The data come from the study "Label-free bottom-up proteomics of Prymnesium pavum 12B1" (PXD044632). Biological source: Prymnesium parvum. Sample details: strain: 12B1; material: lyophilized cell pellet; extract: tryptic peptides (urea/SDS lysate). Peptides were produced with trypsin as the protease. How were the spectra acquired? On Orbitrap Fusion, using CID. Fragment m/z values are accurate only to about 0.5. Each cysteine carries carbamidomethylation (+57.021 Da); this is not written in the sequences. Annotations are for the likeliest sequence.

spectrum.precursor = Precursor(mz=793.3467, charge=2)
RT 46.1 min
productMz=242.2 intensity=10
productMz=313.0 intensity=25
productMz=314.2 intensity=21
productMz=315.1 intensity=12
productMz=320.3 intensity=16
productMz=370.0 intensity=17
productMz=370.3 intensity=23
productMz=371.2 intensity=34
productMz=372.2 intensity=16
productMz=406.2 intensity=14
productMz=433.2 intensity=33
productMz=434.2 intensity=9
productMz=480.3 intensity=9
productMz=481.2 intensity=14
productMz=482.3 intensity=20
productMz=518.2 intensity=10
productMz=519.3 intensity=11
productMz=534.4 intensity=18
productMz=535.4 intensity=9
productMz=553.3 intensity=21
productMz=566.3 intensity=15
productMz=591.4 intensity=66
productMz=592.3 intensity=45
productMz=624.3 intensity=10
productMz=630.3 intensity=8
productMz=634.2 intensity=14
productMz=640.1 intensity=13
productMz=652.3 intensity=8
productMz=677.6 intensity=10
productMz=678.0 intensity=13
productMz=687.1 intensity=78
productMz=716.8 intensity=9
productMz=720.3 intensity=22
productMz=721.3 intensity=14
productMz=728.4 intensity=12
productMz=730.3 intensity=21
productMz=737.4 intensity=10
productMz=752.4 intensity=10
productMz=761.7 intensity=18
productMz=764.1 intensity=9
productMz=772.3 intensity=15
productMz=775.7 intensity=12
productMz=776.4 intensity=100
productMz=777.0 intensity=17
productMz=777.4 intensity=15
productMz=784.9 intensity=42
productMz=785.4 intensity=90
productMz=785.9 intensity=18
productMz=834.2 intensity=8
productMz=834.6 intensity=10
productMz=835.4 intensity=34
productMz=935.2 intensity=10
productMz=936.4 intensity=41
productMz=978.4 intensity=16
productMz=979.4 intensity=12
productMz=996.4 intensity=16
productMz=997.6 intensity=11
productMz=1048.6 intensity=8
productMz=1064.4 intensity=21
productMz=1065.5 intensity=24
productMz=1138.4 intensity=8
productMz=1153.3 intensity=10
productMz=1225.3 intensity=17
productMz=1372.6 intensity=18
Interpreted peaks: 433.2 -> y4; 534.4 -> y5 +T; 591.4 -> y6 +G; 720.3 -> y7 +E; 834.2 -> y8 +N; 1064.4 -> y10 +ET; 752.4 -> b6; 978.4 -> b8-NH3; 434.2 -> y4 M+1; 979.4 -> b8-NH3 M+1
Match: ITFCETNEGTNSGR
P(correct): 99%
PTMs: only the fixed ones
Molecular formula: C63H100N20O26S
Precursor mass error: -3.1 ppm
Taxon: Prymnesium parvum
Order not shown by the fragments: I1-C4, E5-T6, N11-R14